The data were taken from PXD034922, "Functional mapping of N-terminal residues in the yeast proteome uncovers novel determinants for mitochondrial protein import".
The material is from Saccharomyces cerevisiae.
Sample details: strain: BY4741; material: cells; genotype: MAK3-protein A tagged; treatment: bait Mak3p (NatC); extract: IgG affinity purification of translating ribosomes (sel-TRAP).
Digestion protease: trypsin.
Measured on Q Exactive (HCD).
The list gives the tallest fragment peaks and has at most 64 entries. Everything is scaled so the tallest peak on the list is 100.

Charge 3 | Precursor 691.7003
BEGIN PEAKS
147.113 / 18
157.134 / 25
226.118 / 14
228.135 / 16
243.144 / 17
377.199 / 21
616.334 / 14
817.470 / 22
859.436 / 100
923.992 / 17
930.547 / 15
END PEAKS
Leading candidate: INKYESSPSHIELVVTEK (fairly confident)
Elemental formula: C92H149N23O31; Calculated mass: 2072.0790 Da; Precursor mass error: +0.0 ppm; Backbone bonds with an ion: 6 of 17; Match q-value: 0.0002; Residues whose order the peaks leave open: I1-N2, Y4-H10, E12-V15, T16-E17
Assignments:
y15++: 859.44
y7: 817.47
y3: 377.20
y1: 147.11
internal NK: 243.14
b2: 228.14
y8: 930.55